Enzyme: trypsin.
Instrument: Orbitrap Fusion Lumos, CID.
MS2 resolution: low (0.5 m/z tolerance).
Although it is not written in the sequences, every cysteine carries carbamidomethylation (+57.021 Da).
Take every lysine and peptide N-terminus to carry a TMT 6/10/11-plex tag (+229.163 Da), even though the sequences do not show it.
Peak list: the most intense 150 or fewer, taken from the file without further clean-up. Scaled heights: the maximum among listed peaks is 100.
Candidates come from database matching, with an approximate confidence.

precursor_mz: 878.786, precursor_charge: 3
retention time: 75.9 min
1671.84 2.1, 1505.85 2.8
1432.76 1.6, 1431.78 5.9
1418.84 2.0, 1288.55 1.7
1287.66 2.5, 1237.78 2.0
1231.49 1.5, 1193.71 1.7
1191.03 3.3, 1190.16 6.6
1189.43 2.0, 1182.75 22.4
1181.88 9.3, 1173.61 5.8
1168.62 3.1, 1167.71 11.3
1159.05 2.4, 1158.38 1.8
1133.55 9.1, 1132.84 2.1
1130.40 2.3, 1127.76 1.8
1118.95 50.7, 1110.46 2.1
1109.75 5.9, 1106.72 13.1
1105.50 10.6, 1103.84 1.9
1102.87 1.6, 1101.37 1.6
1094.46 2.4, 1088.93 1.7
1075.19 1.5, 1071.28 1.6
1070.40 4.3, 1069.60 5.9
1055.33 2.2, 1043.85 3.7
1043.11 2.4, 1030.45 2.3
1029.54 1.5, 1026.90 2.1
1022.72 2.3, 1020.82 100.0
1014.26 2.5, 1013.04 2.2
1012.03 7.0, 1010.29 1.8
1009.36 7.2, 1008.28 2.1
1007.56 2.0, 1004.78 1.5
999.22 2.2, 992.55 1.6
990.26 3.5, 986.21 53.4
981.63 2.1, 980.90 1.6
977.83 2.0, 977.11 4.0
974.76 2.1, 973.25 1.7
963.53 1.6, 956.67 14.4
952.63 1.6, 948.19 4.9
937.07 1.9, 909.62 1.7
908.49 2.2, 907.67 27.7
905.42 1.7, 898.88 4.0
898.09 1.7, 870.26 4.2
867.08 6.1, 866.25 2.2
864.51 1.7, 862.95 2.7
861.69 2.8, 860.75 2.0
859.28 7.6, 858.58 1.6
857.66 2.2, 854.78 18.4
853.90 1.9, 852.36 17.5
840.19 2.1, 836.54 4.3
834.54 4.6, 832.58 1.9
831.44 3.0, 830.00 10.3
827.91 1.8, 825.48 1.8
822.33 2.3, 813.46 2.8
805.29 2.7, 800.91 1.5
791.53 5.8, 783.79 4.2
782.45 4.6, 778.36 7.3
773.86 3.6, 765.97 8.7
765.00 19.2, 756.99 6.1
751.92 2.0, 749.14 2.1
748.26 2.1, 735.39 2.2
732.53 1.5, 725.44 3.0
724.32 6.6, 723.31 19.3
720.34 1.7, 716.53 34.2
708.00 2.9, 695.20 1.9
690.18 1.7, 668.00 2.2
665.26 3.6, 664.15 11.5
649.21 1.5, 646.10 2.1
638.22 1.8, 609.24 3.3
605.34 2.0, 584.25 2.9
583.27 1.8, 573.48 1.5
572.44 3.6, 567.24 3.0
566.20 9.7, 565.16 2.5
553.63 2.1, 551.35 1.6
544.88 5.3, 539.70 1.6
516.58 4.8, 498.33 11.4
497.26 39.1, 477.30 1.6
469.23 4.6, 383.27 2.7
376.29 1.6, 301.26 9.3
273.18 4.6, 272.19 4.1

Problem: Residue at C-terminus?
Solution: R, arginine.

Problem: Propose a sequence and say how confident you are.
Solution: APVPEPGLDLSLSPRPDS[Phospho]PQPR
ID confidence: 0.98

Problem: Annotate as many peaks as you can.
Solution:
1020.82	y18(2+) or b18-98(2+)
986.21	b17(2+)
1118.95	y20(2+)
497.26	b3 or y4
716.53	y13-98(2+)
907.67	y17-98(2+) or y16(2+)
723.31	b5
956.67	y17(2+)
664.15	y5
1167.71	y21(2+)
1105.50	b9
566.20	y5-98
1181.88	b20(2+) or b21-98(2+)
301.26	b1
1133.55	b20-98(2+)
778.36	y7-98
724.32	b5 isotope
1431.78	y13-98
469.23	a3
273.18	a1
272.19	y2
773.86	y14-98(2+)
567.24	y5-98 isotope
1505.85	b13
1287.66	b11-18
1288.55	b11-18 isotope
1432.76	y13-98 isotope

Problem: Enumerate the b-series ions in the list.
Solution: b1, b5, b9, b13 and b17.

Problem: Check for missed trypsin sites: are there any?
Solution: Zero missed sites.

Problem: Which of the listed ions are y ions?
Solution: y2, y5, y17, y20 and y21.